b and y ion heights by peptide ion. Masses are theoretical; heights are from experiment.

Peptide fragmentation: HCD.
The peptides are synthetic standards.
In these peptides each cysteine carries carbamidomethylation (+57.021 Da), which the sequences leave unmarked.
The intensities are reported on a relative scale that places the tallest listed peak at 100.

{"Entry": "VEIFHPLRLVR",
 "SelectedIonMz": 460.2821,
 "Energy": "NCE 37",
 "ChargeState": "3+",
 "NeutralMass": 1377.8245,
 "mzs": [575.86, 377.26, 519.32, 175.12, 640.39, 445.79, 229.12, 753.51, 387.27, 274.19, 890.57, 1105.65, 328.73, 342.20, 543.37, 656.46, 1037.64],
 "intensities": [100.0, 82.2, 81.1, 70.0, 65.6, 63.3, 62.2, 41.1, 10.0, 4.4, 4.4, 3.3, 2.2, 2.2, 2.2, 2.2, 1.1],
 "ion": ["y9^2+", "y6^2+", "y8^2+", "y1", "y10^2+", "y7^2+", "b2", "y6", "y3", "y2", "y7", "b9", "y5^2+", "b3", "y4", "y5", "y8"]}

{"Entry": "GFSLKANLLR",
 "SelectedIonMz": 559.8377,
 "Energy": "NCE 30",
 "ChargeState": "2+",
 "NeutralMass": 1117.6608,
 "mzs": [714.46, 914.58, 457.79, 827.55, 292.13, 205.10, 414.28, 175.12, 288.20, 401.29, 357.73, 531.33, 944.56, 718.39, 831.47],
 "intensities": [100.0, 88.0, 57.0, 39.0, 37.0, 36.0, 32.0, 29.0, 29.0, 24.0, 18.0, 18.0, 7.0, 6.0, 6.0],
 "ion": ["y6", "y8", "y8^2+", "y7", "b3", "b2", "y7^2+", "y1", "y2", "y3", "y6^2+", "y9^2+", "b9", "b7", "b8"]}

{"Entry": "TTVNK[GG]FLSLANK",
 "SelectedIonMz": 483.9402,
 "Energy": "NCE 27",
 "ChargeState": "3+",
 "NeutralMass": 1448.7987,
 "mzs": [532.31, 645.39, 332.19, 203.10, 624.36, 445.28, 261.16, 792.46, 805.42, 574.82, 517.80, 658.35, 147.11, 674.88, 416.21, 329.68, 403.21, 266.66, 302.17, 323.20, 459.76, 918.50, 1034.60, 223.14, 1148.64],
 "intensities": [100.0, 40.0, 24.0, 23.0, 20.0, 18.0, 15.0, 15.0, 14.0, 13.0, 8.0, 8.0, 6.0, 5.0, 4.0, 3.0, 3.0, 2.0, 2.0, 2.0, 2.0, 2.0, 2.0, 1.0, 1.0],
 "ion": ["y5", "y6", "y3", "b2", "y10^2+", "y4", "y2", "y7", "b6", "y9^2+", "y8^2+", "b5", "y1", "y11^2+", "b4", "b5^2+", "b6^2+", "y5^2+", "b3", "y6^2+", "b7^2+", "b7", "y8", "y4^2+", "y9"]}

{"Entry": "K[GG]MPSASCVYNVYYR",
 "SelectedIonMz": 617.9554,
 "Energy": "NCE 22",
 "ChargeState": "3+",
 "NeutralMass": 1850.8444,
 "mzs": [877.42, 714.36, 501.25, 876.37, 975.44, 739.84, 600.31, 976.49, 374.19, 488.22, 676.31, 439.21, 626.78, 629.31, 716.34, 338.18, 612.28, 438.69, 569.75, 568.76, 175.12, 1138.50, 358.67, 1136.52, 357.68, 558.27, 757.84, 300.66, 1252.54, 315.16, 471.24, 647.80, 805.36],
 "intensities": [100.0, 65.0, 53.0, 37.0, 36.0, 33.0, 30.0, 29.0, 22.0, 19.0, 18.0, 17.0, 14.0, 14.0, 14.0, 13.0, 13.0, 11.0, 9.0, 7.0, 5.0, 5.0, 4.0, 4.0, 3.0, 3.0, 3.0, 2.0, 2.0, 1.0, 1.0, 1.0, 1.0],
 "ion": ["y6", "y5", "y3", "b7", "b8", "y12^2+", "y4", "y7", "b2", "b8^2+", "b11^2+", "y6^2+", "b10^2+", "b5", "b6", "y2", "y9^2+", "b7^2+", "b9^2+", "y8^2+", "y1", "b9", "b6^2+", "y8", "y5^2+", "b4", "b12^2+", "y4^2+", "b10", "b5^2+", "b3", "y10^2+", "y13^2+"]}

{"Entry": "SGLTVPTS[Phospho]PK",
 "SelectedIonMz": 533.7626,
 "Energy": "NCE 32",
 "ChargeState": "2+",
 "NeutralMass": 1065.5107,
 "mzs": [609.26, 809.38, 147.11, 258.14, 359.19, 244.17, 145.06, 305.14, 458.26, 411.16, 922.46],
 "intensities": [100.0, 40.0, 18.0, 18.0, 16.0, 11.0, 6.0, 3.0, 3.0, 2.0, 2.0],
 "ion": ["y5", "y7", "y1", "b3", "b4", "y2", "b2", "y5^2+", "b5", "y3", "y8"]}